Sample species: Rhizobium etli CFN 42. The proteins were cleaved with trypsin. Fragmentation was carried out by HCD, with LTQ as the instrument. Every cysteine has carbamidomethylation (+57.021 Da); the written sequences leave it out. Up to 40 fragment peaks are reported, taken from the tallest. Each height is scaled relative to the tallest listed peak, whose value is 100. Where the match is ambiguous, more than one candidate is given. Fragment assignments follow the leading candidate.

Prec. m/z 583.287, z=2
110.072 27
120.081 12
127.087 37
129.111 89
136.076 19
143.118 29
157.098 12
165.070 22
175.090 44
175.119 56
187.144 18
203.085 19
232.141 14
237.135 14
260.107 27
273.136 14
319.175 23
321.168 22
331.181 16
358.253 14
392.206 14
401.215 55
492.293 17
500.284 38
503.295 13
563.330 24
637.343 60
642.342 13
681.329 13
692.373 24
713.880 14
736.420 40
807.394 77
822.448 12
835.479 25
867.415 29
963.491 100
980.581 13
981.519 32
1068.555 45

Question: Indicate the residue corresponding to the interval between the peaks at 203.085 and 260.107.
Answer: The residue matching the gap of 57.022 is glycine (G), residue mass 57.021.

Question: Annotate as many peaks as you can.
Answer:
* 175.119 = y1+ +R
* 232.141 = y2+ +G
* 492.293 = y4+ +FI
* 563.330 = y5+ +A
* 692.373 = y6+ +E
* 807.394 = y7+ +D
* 963.491 = y9+ +GV
* 203.085 = b2+ +AM
* 260.107 = b3+ +G
* 175.090 = a2+
* 120.081 = Imm-F

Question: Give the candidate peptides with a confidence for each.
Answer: AMGVDEAFIGR
Estimated probability: 0.99
Could also be: none

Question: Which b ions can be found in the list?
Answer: b2 and b3.

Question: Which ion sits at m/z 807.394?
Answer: The ion y7+ gives the peak at m/z 807.394; it corresponds to the last 7 residues (DEAFIGR), charge 1+.

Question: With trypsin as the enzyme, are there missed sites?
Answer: Zero.

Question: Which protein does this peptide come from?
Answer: Hypothetical conserved protein (RHE_CH00256, Q2KDK7), residues 25 to 35.